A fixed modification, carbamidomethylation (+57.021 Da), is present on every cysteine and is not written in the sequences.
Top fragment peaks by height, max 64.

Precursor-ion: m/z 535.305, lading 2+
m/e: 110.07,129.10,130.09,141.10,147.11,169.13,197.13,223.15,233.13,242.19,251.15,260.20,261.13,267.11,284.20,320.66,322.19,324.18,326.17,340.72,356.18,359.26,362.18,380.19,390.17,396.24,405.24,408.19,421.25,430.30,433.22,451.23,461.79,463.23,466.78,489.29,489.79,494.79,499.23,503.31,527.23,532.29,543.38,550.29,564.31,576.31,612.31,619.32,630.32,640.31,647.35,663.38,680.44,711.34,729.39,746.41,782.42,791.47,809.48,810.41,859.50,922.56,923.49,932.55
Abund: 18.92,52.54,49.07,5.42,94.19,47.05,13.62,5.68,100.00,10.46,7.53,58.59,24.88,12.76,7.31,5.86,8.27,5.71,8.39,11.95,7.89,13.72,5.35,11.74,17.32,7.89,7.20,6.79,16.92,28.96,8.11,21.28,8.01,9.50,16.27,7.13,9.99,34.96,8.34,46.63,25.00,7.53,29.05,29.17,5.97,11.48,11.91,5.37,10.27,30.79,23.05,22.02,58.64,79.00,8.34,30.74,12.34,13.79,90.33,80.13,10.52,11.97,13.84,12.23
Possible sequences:
  M[Oxidation]IEHLAVLK: confident
PTMs: oxidation on M1 | Chemical formula: C48H84N12O13S | Matched intensity: 84% | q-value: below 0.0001 | Protein match: Lon protease (lon, A5FG89) | Taxon: Flavobacterium johnsoniae | Measured neutral mass: 1068.595 Da | Residues the ladder does not order: none
Peak identities: Imm-H 110.07, y1-H2O 129.10, y1-NH3 130.09, y1 147.11, b2-CH4SO 197.13, internal-HL-CO 223.15, a2 233.13, y2-H2O 242.19, internal-HL 251.15, y2 260.20, b2 261.13, internal-EH 267.11, internal-LAV 284.20, b5++ 320.66, internal-HLA 322.19, b3-CH4SO 326.17, y6++ 340.72, b6++ 356.18, y3 359.26, internal-IEH-H2O 362.18, internal-IEH 380.19, b3 390.17, y7-H2O++ 396.24, y7++ 405.24, internal-HLAV 421.25, y4 430.30, internal-EHLA 451.23, y8++ 461.79, b4-CH4SO 463.23, a4 499.23, prec-CH4SO++ 503.31, b4 527.23, y5 543.38, b5-CH4SO 576.31, a5 612.31, b5 640.31, b6-CH4SO 647.35, y6 680.44, b6 711.34, b7-CH4SO 746.41, a7 782.42, y7-H2O 791.47, y7 809.48, b7 810.41, b8-CH4SO 859.50, y8 922.56, b8 923.49

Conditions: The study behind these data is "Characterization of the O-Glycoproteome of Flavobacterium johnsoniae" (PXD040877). The biological material was derived from Flavobacterium johnsoniae UW101. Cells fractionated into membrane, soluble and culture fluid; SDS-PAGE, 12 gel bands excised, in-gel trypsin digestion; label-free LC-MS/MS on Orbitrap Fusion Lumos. Experimental condition: strain: UW101; material: soluble fraction; extract: SDS-PAGE gel bands, trypsin digest. Cleavage enzyme: trypsin. These spectra were measured on Orbitrap Fusion Lumos.